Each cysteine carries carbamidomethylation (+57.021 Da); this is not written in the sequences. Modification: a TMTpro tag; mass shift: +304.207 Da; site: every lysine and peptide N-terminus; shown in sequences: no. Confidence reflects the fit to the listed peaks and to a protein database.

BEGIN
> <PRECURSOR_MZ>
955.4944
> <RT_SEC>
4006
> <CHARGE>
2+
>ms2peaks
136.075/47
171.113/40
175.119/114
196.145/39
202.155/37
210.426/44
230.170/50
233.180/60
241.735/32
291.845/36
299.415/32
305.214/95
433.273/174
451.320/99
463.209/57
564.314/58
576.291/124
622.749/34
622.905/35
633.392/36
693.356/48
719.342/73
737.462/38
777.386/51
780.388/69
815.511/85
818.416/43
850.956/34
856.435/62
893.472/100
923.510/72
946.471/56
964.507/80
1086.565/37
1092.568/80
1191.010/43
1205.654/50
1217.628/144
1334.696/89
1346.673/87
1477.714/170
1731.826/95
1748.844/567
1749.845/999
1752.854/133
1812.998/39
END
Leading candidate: QMESLAQLELCQR, probability 0.99
Modifications: only the fixed ones; Chemical formula: C73[13C]7H137N21[15N]2O26S2; Precursor mass error: +1.1 ppm; Bonds covered: 11 of 12; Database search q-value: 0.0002; Species: Mus musculus
Fragment annotation: {"y1": 175.119, "whole tag": 305.214, "b1": 433.273, "y3": 463.209, "b2": 564.314, "y4": 576.291, "b3": 693.356, "b4": 780.388, "y6": 818.416, "b5": 893.472, "y7": 946.471, "b6": 964.507, "b7": 1092.568, "b8": 1205.654, "y10": 1217.628, "b9": 1334.696, "y11": 1346.673, "y12": 1477.714}

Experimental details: The sample material stems from Mus musculus. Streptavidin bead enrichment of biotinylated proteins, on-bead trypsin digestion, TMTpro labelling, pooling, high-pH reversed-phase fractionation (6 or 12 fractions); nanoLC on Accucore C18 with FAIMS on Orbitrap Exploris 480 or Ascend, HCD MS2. Peptides were generated by digestion with trypsin. Precursors were fragmented using HCD.